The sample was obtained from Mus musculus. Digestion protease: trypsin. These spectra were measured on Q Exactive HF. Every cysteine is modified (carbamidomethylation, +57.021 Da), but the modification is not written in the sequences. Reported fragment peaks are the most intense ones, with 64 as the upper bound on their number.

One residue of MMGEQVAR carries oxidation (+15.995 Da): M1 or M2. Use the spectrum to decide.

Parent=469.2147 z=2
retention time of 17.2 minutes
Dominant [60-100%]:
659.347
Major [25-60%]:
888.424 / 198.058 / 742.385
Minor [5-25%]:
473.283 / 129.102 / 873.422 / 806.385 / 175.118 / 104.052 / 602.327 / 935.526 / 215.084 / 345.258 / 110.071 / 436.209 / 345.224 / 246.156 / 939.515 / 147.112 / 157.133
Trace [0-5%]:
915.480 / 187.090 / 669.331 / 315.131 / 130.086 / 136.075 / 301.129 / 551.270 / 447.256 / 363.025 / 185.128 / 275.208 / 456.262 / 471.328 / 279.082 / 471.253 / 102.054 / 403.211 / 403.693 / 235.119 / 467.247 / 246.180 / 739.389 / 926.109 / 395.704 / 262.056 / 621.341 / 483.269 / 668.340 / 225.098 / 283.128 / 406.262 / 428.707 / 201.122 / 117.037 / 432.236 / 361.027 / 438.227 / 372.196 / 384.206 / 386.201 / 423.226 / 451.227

The modification is located at M2, i.e. MM(ox)GEQVAR. The assignment to M2 agrees with y7 2+ at 403.693 and y7 at 806.385, while the assignment to M1 does not.

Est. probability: 0.98
Ions assigned: y1 (175.118); y2 (246.156); y3 (345.224); y4 (473.283); y5 (602.327); y6 (659.347); y7 (806.385); y7 2+ (403.693); b2 (279.082); y7-CH4SO (742.385); b2-CH4SO (215.084); int GEQ (315.131); imm. E (102.054); imm. M (104.052)